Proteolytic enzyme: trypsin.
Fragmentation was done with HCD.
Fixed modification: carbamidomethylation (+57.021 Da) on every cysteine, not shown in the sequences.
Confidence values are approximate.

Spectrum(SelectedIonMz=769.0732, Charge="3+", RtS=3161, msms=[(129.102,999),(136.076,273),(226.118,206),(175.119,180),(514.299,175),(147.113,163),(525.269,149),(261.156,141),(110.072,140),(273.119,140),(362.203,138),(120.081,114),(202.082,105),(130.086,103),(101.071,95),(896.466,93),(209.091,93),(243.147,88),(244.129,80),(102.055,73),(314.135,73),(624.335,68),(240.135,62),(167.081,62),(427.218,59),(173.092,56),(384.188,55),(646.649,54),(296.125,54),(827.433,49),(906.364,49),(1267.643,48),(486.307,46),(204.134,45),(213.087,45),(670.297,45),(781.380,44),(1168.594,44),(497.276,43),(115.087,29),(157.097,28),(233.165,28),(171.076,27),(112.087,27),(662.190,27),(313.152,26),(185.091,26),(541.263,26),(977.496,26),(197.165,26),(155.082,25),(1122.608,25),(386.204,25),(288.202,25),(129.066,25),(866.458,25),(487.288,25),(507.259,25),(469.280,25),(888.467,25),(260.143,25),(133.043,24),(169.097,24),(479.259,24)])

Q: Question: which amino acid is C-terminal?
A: Lysine [K].

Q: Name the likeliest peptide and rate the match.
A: KNSAIPSELNEKQELVYTNK [99%]

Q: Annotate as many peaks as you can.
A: 147.113 y1 | 261.156 y2 | 362.203 y3 | 525.269 y4 | 624.335 y5 | 866.458 y7 | 1122.608 y9 | 896.466 y15^2 | 243.147 b2 | 514.299 b5 | 827.433 b8 | 129.102 y1-H2O | 130.086 y1-NH3 | 244.129 y2-NH3 | 173.092 y3-NH3^2 | 507.259 y4-H2O | 977.496 y8-NH3 | 226.118 b2-NH3 | 313.152 b3-NH3 | 384.188 b4-NH3 | 497.276 b5-NH3 | 486.307 a5 | 273.119 int NSA | 296.125 int PSE-H2O | 314.135 int PSE | 386.204 int EKQ | 427.218 int IPSE | 541.263 int PSELN | 101.071 imm Q | 102.055 imm E | 136.076 imm Y

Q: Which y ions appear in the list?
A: y1, y2, y3, y4, y5, y7, y9 and y15.

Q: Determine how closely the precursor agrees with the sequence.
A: From the calculated m/z, 769.0727, an error of +0.7 ppm follows.

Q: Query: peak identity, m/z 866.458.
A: mz=866.458; ion=y7; description=the last 7 residues (ELVYTNK), charge 1+